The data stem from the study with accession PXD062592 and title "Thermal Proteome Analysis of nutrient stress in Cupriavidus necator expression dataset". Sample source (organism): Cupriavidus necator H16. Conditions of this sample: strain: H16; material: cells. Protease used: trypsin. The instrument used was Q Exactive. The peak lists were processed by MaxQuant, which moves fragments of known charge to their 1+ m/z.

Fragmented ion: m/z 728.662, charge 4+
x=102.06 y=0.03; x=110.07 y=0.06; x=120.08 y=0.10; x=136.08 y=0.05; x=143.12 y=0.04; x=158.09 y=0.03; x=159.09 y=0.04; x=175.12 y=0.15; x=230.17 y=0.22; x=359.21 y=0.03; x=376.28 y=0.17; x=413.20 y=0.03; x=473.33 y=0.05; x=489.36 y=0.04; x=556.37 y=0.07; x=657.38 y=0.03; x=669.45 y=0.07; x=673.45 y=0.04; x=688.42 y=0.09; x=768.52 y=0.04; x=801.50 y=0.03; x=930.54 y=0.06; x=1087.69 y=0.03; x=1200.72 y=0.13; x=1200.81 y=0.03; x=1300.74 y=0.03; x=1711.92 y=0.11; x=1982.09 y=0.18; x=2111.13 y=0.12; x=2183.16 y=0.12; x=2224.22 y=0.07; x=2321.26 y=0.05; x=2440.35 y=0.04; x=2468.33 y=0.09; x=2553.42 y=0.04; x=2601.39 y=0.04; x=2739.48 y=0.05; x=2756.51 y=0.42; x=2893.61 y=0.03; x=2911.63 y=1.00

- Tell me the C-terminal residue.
  R (arginine).

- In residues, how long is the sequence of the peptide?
  A total of 21 residues.

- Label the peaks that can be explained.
  m/z 175.12: y1
m/z 688.42: y6
m/z 801.50: y7
m/z 930.54: y8
m/z 1300.74: y11
m/z 1711.92: y15
m/z 2440.35: y19
m/z 2553.42: y20
m/z 359.21: b1
m/z 657.38: b4
m/z 1200.72: b6
m/z 1982.09: b13
m/z 2111.13: b14
m/z 2224.22: b15
m/z 2321.26: b16
m/z 2468.33: b17
m/z 158.09: y1-NH3
m/z 2911.63: p
m/z 102.06: immonium E
m/z 120.08: immonium F
m/z 159.09: immonium W
m/z 230.17: intact tag

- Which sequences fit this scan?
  {"[TMT6plex]-Q[Deamidated]LANWK[TMT6plex]PNAERVDEIPFVVAR": "secure, 98%"}

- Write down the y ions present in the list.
  y1, y6, y7, y8, y11, y15, y19 and y20.